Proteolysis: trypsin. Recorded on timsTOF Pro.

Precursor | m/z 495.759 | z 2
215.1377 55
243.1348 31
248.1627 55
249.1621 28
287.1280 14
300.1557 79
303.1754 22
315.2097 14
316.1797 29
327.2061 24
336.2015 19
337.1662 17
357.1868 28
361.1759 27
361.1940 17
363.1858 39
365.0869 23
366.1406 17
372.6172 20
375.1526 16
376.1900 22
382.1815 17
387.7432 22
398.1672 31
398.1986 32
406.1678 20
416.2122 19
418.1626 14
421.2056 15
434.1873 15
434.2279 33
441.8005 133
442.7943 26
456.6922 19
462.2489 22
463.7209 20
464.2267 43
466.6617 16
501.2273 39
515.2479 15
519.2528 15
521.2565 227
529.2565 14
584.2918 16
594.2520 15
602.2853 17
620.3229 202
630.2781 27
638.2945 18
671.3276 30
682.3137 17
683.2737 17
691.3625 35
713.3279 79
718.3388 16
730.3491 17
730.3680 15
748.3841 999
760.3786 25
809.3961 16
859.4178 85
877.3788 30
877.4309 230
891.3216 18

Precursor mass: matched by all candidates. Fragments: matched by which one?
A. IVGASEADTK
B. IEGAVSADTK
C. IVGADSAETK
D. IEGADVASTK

The peptide is IEGAVSADTK (B). The b and y ion matches total 5 for A, 10 for B, 3 for C and 7 for D.

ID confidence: secure, 99%
Peak identities: y2 = 248.1627; y3 = 363.1858; y4 = 434.2279; y5 = 521.2565; y6 = 620.3229; y7 = 691.3625; y8 = 748.3841; y9 = 877.4309; b2 = 243.1348; b3 = 300.1557; y4-H2O = 416.2122; y8-H2O = 730.3680; y9-H2O = 859.4178; a2 = 215.1377; SADT internal = 375.1526